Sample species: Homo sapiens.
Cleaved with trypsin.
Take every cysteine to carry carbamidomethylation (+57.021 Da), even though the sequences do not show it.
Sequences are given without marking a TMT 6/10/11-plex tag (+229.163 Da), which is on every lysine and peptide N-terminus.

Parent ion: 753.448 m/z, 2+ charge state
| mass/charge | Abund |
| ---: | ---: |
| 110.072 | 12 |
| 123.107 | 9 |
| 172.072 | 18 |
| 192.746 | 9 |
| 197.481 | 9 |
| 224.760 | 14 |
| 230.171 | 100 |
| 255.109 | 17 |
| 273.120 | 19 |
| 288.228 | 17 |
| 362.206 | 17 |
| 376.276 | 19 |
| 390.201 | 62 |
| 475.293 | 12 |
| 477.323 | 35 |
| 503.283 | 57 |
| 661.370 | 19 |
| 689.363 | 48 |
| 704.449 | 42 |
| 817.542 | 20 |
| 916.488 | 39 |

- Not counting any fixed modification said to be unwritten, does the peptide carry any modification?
  None to report.

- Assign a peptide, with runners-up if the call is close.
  {"CLWLNITK": 0.99}

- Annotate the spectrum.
  230.171: whole tag | 362.206: a1 | 376.276: y1 | 390.201: b1 | 475.293: a2 | 477.323: y2 | 503.283: b2 | 661.370: a3 | 689.363: b3 | 704.449: y4 | 817.542: y5 | 916.488: b5

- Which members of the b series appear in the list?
  b1, b2, b3 and b5.

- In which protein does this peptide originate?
  Mitogen-activated protein kinase kinase kinase 4 (MAP3K4, Q9Y6R4), residues 394 to 401.